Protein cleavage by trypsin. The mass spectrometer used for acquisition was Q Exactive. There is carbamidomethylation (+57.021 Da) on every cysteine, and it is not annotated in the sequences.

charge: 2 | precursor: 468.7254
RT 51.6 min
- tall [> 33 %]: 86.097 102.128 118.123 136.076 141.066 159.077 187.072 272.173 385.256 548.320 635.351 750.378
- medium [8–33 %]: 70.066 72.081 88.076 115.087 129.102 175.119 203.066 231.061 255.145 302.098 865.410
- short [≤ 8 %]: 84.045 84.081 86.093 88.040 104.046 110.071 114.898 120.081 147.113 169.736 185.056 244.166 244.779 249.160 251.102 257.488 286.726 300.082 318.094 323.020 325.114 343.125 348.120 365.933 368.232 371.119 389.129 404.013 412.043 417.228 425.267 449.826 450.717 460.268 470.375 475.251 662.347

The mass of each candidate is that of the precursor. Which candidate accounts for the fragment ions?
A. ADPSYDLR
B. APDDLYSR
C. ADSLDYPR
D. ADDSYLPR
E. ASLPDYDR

D (ADDSYLPR). Per candidate, the matched b and y ions number 4 for A, 2 for B, 5 for C, 10 for D and 3 for E.

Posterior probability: 0.99
Peak identities: Imm-P 70.066, Imm-L/I 86.097, Imm-D 88.040, Imm-Y 136.076, a2 159.077, y1 175.119, int. DS-H2O 185.056, b2 187.072, int. DS 203.066, int. DD 231.061, int. SY 251.102, y2-NH3 255.145, y2 272.173, int. DDS-H2O 300.082, b3 302.098, int. DDS 318.094, y3-NH3 368.232, b4-H2O 371.119, y3 385.256, b4 389.129, y4 548.320, y5 635.351, y6 750.378, y7 865.410